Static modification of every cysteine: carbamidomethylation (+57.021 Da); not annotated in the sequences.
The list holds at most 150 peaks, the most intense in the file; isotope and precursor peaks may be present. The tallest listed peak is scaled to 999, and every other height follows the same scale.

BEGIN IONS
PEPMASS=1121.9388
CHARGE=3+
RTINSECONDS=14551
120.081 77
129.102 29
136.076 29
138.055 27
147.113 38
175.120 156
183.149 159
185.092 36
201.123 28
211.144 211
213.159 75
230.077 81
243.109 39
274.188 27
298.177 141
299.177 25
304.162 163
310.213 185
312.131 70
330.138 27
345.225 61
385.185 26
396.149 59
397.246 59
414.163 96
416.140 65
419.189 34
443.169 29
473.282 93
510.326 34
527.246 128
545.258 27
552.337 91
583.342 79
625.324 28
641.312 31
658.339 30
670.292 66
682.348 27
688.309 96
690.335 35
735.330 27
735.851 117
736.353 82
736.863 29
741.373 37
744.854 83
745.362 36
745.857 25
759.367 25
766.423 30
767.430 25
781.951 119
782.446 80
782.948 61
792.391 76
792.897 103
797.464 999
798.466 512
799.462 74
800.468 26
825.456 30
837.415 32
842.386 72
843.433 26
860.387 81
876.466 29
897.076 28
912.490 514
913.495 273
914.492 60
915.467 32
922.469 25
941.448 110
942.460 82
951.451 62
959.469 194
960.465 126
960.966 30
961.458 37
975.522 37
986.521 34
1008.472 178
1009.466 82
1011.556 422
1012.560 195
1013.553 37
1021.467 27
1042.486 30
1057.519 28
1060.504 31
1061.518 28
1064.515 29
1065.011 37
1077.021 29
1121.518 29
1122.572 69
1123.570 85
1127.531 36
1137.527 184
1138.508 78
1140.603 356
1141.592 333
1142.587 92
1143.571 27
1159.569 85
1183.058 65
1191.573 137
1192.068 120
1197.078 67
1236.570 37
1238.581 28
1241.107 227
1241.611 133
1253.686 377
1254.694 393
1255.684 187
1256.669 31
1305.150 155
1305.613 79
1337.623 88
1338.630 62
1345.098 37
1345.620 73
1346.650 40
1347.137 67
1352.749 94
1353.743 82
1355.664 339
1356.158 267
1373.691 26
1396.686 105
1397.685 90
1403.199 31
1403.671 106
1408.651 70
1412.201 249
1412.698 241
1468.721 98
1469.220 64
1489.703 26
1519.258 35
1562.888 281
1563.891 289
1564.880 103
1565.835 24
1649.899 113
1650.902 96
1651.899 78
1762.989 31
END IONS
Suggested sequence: GGASGMGGITAVTVNQSLLSPLVLEVDPNIQAVR - firm
Mods: none
Molecular formula: C145H247N41O48S
Calculated mass: 3362.7868 Da
Error: +2.3 ppm
Intensity explained: 53%
Neutral mass: 3362.795 Da
Annotated peaks: 175.120 [y1], 274.188 [y2], 345.225 [y3], 473.282 [y4], 797.464 [y7], 912.490 [y8], 1011.556 [y9], 1140.603 [y10], 1253.686 [y11], 1352.749 [y12], 1562.888 [y14], 781.951 [y14(2+)], 1649.899 [y15], 825.456 [y15(2+)], 1762.989 [y16], 330.138 [b5], 688.309 [b9], 860.387 [b11], 959.469 [b12], 1060.504 [b13], 1159.569 [b14], 1123.570 [y10-NH3], 312.131 [b5-H2O], 443.169 [b6-H2O], 670.292 [b9-H2O], 842.386 [b11-H2O], 941.448 [b12-H2O], 1042.486 [b13-H2O], 183.149 [int PL-CO], 185.092 [int SP], 201.123 [int VT], 211.144 [int PL], 213.159 [int LV], 243.109 [int NQ], 298.177 [int LSP], 310.213 [int PLV], 397.246 [int SPLV], 552.337 [int PLVLE], 299.177 [int LSP 13C], 782.446 [y14(2+) 13C], 782.948 [y14(2+) 13C2], 798.466 [y7 13C], 799.462 [y7 13C2], 800.468 [y7 13C3], 913.495 [y8 13C], 914.492 [y8 13C2], 960.465 [b12 13C], 1012.560 [y9 13C], 1254.694 [y11 13C], 1353.743 [y12 13C], 1563.891 [y14 13C], 1650.902 [y15 13C], 1651.899 [y15 13C2]

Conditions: In terms of species, the sample is from Homo sapiens. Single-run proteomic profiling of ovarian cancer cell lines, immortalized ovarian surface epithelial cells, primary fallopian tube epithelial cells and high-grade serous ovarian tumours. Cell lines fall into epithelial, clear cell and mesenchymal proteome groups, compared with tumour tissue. Sample conditions: material: cell line; strain: OVCA433. Which fragmentation method? HCD.